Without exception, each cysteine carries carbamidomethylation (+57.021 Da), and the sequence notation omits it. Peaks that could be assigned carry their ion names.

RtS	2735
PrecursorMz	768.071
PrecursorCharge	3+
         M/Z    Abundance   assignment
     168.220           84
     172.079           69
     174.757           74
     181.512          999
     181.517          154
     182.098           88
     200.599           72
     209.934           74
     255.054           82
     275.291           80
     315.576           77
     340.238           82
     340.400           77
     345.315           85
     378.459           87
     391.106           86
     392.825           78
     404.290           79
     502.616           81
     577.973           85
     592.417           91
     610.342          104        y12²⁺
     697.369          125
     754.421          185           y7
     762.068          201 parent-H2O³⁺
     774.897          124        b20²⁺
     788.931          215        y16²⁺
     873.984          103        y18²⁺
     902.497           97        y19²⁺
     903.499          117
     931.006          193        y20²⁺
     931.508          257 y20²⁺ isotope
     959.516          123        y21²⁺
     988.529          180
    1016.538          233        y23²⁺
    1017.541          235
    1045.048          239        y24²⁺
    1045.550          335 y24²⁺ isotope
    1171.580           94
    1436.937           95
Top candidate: GGVGGGGGGGLGGSRPPSALPLPGSQR
Conf.: highly likely, 90%
Modifications: none | Observed mass: 2301.191 Da | Residues the ladder does not order: G1-V3, G10-L11, G12-R15, P16-L20, P21-R27

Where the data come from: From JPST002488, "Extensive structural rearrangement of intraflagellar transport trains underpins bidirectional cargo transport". This one is from Chlamydomonas reinhardtii. Proteolytic enzyme: trypsin. MS instrument: Orbitrap Eclipse.